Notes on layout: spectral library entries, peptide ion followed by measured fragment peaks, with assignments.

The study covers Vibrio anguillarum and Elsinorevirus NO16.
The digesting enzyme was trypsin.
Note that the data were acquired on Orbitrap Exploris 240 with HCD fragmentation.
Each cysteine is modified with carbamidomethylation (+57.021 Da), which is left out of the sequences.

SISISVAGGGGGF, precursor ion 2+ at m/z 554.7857
102.06 11
115.05 8 GG internal
120.08 83 immonium F
129.10 18
130.09 8
136.08 19
147.11 9
159.08 28
159.09 10
159.11 8 SV-CO internal
166.09 68 y1
172.07 10 GGG internal
173.13 100 a2
175.12 14
177.10 11
183.08 13
184.07 8
187.07 14
187.11 11 SV internal
199.18 8
200.10 15
201.10 8
201.12 41 b2
223.11 31 y2
229.09 17 GGGG internal
270.14 58 b3-H2O
280.13 8 y3
286.11 13
288.15 19 b3
291.14 8
312.13 7
337.15 12 y4
374.21 7
451.19 15 y6
487.30 8
522.23 13 y7
723.35 9
745.38 10
908.45 17 y11
909.45 19 y11 isotope
Estimated confidence: firm

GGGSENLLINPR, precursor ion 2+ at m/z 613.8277
102.05 8 immonium E
115.05 17 b2
117.07 9 GS-CO internal
127.05 9 GS-H2O internal
145.06 7 GS internal
157.13 17
172.07 14 b3
175.12 31 y1
199.07 17 SE-H2O internal
201.12 11
214.08 13
217.08 11 SE internal
228.13 8 NL internal
241.09 8 b4-H2O
244.09 8 EN internal
255.14 32 y2-NH3
256.09 10
259.10 8 b4
272.17 61 y2
313.12 8 SEN-H2O internal
331.13 9 SEN internal
341.22 7 NLL internal
352.12 7
369.19 21 y3-NH3
370.14 15 b5-H2O
386.21 63 y3
467.15 20
485.16 14 b6-NH3
499.30 100 y4
570.25 7
598.25 13 b7-NH3
657.40 8
683.33 8
725.47 65 y6
839.51 89 y7
914.51 9
950.56 8
951.53 7 y8-NH3
968.55 37 y8
1043.55 11
Estimated confidence: firm

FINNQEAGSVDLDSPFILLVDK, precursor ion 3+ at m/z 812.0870
120.08 92 immonium F
129.10 19 y1-H2O
147.11 31 y1
201.12 77 DL-CO internal
215.10 35 VD internal
217.13 49 PF-CO internal
227.18 29 IL internal
229.09 18 NN internal
229.12 48 DL internal
233.16 100 a2
245.13 57 PF internal
261.16 39 b2
262.14 90 y2
302.13 22 SVD internal
332.16 24 SPF internal
344.14 23 DLD internal
358.21 56 PFI internal
361.21 58 y3
447.19 20 DSPF internal
471.30 39 PFIL internal
472.79 38 y8++
473.30 21
474.29 73 y4
558.32 20
560.27 24
584.38 32 PFILL internal
587.37 69 y5
617.31 23 b5
618.30 18
673.36 28
700.46 50 y6
729.32 27 b6-NH3
746.35 39 b6
747.34 21
786.45 19
847.53 38 y7
944.60 98
1031.61 64 y9
1146.64 72 y10
1374.76 28 y12
Estimated confidence: firm

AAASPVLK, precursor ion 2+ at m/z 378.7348
115.09 100 a2
120.08 16
129.10 19 y1-H2O
131.38 15
133.09 18
134.20 15
143.08 62 b2
146.31 13
169.13 19
175.12 36
184.15 15
197.13 33
238.12 21
260.20 31 y2
274.19 29
285.47 16
385.22 23
402.25 75
409.07 15
456.32 35 y4
543.35 19 y5
Estimated confidence: firm